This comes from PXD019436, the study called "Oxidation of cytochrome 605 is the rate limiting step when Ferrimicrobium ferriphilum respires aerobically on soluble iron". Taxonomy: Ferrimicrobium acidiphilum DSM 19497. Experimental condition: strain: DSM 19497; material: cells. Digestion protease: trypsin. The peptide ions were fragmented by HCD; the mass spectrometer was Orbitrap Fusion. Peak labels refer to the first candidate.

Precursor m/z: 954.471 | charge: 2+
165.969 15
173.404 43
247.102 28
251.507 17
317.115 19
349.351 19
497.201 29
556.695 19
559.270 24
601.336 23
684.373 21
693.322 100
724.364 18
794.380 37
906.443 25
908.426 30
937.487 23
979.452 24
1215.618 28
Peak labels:
- y2, 247.102
- y4, 497.201
- y6, 693.322
- y7, 794.380
- y8, 908.426
- y9, 979.452
- b12, 1215.618
- y3-NH3, 317.115
Best candidate: AELNTSLSLANTPVYSNN
Confidence: strong, 90%
PTMs: none; Monoisotopic mass: 1906.9272 Da; Share of listed intensity explained: 54%; Bonds covered: 6 of 17; From protein: Periplasmic oligopeptide-binding protein (oppA, A0A0D8FXN5); Position in protein: 106-123; Residues the ladder does not order: A1-L9, P13-V14, Y15-S16